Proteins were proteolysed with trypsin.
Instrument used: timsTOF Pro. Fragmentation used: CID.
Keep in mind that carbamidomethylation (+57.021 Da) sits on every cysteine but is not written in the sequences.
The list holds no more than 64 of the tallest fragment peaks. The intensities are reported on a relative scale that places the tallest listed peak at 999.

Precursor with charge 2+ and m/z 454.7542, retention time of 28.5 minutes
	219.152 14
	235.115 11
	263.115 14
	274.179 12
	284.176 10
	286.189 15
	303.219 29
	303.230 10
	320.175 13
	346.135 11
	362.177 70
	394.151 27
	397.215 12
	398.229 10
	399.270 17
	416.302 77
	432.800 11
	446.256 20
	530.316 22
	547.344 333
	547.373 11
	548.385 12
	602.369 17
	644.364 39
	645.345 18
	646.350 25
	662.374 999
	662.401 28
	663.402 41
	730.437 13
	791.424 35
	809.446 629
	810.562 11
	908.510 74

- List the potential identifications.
  VFDMLKR (secure)

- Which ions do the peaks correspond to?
  219.152 a2, 274.179 y4(2+), 286.189 y2-NH3, 303.219 y2, 362.177 b3, 394.151 internal FDM, 399.270 y3-NH3, 416.302 y3, 530.316 y4-NH3, 547.344 y4, 644.364 y5-H2O, 645.345 y5-NH3, 662.374 y5, 791.424 y6-H2O, 809.446 y6, 908.510 precursor